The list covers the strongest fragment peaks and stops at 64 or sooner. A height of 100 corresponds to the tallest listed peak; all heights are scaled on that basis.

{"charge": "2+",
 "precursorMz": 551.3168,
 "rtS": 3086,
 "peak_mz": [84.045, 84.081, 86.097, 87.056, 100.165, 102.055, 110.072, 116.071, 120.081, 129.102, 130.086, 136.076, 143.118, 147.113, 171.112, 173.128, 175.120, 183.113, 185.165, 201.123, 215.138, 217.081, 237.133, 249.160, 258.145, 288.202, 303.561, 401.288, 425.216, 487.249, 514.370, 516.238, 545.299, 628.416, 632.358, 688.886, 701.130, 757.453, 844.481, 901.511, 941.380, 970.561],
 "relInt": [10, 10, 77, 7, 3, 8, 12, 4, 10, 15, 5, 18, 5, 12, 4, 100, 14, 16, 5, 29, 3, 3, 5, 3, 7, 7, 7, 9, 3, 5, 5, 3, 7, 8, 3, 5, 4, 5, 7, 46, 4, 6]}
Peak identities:
- 175.120: y1 +R
- 288.202: y2 +L
- 401.288: y3 +L
- 514.370: y4 +L
- 628.416: y5 +N
- 757.453: y6 +E
- 844.481: y7 +S
- 901.511: y8 +G
- 201.123: b2 +SL
- 258.145: b3 +G
- 183.113: b2-H2O
- 173.128: a2
- 143.118: int(LG-CO)
- 171.112: int(LG)
- 217.081: int(SE)
- 84.045: imm E-H2O
- 86.097: imm L/I
- 87.056: imm N
- 102.055: imm E
Proposed sequence: SLGSENLLLR 0.99
Molecular formula: C47H84N14O16
Matched intensity: 71%
Bond coverage: 8 of 9
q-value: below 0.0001
Source protein: Phospholipid-transporting ATPase (ATP11A, A0A3Q1M9T8)

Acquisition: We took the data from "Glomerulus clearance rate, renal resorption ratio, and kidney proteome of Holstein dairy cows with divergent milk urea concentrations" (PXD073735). Sample: Bos taurus. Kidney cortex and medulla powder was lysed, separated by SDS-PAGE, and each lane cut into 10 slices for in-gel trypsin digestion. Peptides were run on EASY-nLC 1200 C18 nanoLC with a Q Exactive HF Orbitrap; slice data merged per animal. Conditions of this sample: strain: German Holstein; material: kidney cortex and medulla; medium: total mixed ration, 15% crude protein. Digestion of the proteins employed trypsin. Data acquired on Q Exactive HF.